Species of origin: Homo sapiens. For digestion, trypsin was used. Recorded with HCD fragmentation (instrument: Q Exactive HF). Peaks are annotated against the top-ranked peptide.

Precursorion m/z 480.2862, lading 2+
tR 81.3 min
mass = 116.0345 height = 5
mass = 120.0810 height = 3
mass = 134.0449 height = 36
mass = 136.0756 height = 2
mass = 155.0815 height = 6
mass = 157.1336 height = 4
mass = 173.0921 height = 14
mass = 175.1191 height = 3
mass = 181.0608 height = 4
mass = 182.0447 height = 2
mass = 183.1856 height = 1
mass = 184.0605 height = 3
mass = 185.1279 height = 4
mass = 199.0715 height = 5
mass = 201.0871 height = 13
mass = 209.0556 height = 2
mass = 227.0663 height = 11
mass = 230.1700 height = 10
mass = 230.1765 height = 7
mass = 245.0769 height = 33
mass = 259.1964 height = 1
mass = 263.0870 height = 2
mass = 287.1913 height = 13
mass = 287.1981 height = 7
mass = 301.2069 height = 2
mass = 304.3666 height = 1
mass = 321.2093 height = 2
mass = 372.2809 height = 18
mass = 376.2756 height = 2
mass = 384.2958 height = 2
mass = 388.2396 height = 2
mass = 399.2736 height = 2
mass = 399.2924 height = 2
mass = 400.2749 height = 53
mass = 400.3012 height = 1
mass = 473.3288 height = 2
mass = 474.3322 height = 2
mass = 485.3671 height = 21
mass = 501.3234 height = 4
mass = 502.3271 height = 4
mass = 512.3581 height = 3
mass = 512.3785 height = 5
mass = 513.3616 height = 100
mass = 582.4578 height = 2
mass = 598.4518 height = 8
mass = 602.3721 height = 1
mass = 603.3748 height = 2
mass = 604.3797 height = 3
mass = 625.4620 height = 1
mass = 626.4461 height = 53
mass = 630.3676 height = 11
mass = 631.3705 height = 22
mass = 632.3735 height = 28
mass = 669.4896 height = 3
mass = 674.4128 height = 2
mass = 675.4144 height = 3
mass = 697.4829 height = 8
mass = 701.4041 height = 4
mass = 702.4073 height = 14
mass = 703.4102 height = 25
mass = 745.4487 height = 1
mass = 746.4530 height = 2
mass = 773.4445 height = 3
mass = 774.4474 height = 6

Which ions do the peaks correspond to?
mz,ion
116.0345,y1-H2O
134.0449,y1
157.1336,int(LA-CO)
173.0921,int(AE-CO)
185.1279,int(LA)
201.0871,int(AE)
230.1700,cleaved tag
245.0769,y2-H2O
259.1964,a1
263.0870,y2
287.1913,b1
372.2809,a2
400.2749,b2
485.3671,a3
513.3616,b3
598.4518,a4
626.4461,b4
669.4896,a5
697.4829,b5

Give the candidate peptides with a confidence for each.
(+229.16)-GLILAED, 98%

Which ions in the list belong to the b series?
b1, b2, b3, b4 and b5.

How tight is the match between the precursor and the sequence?
Theoretical m/z = 480.2842, thus error = +4.2 ppm.

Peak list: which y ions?
y1 and y2.

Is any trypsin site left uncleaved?
Missed cleavages: none.